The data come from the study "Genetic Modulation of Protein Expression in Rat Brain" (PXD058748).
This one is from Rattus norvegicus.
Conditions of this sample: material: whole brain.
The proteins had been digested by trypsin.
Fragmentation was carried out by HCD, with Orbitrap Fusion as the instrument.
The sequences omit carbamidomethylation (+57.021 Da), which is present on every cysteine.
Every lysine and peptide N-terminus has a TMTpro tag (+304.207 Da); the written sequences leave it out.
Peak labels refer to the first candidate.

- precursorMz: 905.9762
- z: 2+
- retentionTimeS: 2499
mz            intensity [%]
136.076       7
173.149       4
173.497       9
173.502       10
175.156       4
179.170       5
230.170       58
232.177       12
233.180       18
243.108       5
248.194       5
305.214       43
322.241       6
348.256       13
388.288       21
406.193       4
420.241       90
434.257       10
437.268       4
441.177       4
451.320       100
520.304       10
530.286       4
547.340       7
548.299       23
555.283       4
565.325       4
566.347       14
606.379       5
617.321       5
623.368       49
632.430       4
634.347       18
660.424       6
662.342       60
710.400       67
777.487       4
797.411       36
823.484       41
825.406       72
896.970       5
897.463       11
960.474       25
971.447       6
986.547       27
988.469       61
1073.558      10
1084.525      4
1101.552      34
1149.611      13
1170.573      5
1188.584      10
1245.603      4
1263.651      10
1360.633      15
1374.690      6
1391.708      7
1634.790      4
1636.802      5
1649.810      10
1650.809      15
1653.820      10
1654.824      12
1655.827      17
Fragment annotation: 451.320 is y1 +K | 566.347 is y2 +D | 623.368 is y3 +G | 710.400 is y4 +S | 823.484 is y5 +L | 986.547 is y6 +Y | 1149.611 is y7 +Y | 1263.651 is y8 +N | 1391.708 is y9 +Q | 420.241 is b1 +D | 548.299 is b2 +Q | 662.342 is b3 +N | 825.406 is b4 +Y | 988.469 is b5 +Y | 1101.552 is b6 +L | 1188.584 is b7 +S | 1245.603 is b8 +G | 1360.633 is b9 +D | 1374.690 is y9-NH3 | 530.286 is b2-H2O | 971.447 is b5-NH3 | 1084.525 is b6-NH3 | 1170.573 is b7-H2O | 520.304 is a2 | 634.347 is a3 | 797.411 is a4 | 960.474 is a5 | 1073.558 is a6 | 896.970 is p-H2O++ | 897.463 is p-NH3++ | 243.108 is internal QN | 441.177 is internal NYY | 136.076 is Imm-Y | 305.214 is cleaved tag
What it could be:
  DQNYYLSGDK (99%)
Calculated mass: 1809.9394 Da
Precursor mass error: -0.9 ppm
Share of listed intensity explained: 75%
Bonds covered: 9 of 9
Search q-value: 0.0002